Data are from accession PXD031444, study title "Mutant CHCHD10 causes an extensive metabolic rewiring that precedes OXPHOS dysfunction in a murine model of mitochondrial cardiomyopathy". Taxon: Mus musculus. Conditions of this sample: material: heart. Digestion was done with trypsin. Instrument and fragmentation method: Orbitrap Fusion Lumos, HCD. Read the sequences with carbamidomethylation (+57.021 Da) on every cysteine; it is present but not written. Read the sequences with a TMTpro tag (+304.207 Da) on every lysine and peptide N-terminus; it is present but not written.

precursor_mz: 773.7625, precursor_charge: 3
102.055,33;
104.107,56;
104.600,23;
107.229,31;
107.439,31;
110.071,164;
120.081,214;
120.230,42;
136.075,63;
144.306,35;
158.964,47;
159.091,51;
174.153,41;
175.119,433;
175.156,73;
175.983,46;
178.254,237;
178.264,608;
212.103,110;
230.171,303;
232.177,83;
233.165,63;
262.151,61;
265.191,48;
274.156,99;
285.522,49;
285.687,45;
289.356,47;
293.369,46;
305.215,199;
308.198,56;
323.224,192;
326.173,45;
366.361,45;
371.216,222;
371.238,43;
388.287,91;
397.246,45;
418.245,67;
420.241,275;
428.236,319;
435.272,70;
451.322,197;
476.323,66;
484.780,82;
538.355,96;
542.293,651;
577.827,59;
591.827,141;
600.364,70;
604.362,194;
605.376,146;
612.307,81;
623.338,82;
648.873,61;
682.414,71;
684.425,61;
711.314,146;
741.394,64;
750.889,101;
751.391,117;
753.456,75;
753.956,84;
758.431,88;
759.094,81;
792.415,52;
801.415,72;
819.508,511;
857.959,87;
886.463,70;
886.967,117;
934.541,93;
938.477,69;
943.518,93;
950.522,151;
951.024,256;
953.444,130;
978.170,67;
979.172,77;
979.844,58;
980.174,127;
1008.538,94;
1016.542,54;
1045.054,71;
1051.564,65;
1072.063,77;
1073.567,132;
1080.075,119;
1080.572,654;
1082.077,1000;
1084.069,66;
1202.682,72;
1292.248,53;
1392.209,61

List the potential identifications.
DMCLEKDTLGLFLR, 99%

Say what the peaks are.
819.508 is y7, 175.119 is y1, 420.241 is b1, 951.024 is y13(2+) 13C, 120.081 is imm. F, 305.215 is whole tag, 950.522 is y13(2+), 605.376 is y5, 711.314 is b3, 953.444 is b5, 886.967 is b10(2+) 13C, 751.391 is b7(2+) 13C, 750.889 is b7(2+), 934.541 is y8, 857.959 is b9(2+), 801.415 is b8(2+), 886.463 is b10(2+), 435.272 is y3, 418.245 is y3-17, 1016.542 is b12(2+), 792.415 is b8-18(2+), 102.055 is imm. E

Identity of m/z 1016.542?
The peak at m/z 1016.542 belongs to b12(2+), i.e. the first 12 residues (DMCLEKDTLGLF), charge 2+.

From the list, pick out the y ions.
y1, y3, y5, y7, y8 and y13.

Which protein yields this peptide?
U5 small nuclear ribonucleoprotein 200 kDa helicase (Snrnp200, Q6P4T2), residues 740 to 753.

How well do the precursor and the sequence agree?
Theoretical m/z 773.7614; mass error +1.4 ppm.